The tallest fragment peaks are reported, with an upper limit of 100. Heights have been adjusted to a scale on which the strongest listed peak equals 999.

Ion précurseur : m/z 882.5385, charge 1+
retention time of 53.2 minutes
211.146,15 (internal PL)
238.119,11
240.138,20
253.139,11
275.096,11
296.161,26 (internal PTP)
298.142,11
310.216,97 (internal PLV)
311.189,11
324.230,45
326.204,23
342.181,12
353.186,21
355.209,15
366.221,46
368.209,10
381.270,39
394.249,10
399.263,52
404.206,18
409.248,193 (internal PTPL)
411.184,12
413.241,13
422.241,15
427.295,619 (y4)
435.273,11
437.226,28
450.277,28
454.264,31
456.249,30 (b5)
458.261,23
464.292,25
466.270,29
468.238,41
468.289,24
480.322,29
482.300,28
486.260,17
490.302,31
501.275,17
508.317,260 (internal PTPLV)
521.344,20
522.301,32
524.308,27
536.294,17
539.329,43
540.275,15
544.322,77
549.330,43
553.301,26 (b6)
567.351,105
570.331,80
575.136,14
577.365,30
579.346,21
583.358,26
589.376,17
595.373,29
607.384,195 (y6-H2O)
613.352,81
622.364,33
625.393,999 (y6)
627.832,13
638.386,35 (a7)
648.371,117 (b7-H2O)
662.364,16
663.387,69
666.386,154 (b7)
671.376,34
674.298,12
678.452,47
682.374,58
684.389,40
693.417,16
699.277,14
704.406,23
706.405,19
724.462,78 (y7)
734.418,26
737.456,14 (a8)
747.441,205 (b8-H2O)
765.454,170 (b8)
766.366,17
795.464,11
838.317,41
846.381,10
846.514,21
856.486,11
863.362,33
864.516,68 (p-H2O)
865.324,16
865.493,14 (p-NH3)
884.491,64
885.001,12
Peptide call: GTVPTPLVV - 99%
Mods: none
Molecular formula: C41H71N9O12
Error: +10.2 ppm
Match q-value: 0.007
Species: Homo sapiens
Residues whose order the peaks leave open: G1-T2, P4-T5

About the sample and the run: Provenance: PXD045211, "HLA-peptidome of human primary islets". The sample was sourced from Homo sapiens. Experimental condition: material: pancreatic islets; clinical group: non-diabetic donor; treatment: none (untreated); extract: HLA class I-bound peptides (W6/32 immunoprecipitation). Was there a digestion step? No, the peptides were measured without protease treatment. The instrument was timsTOF SCP.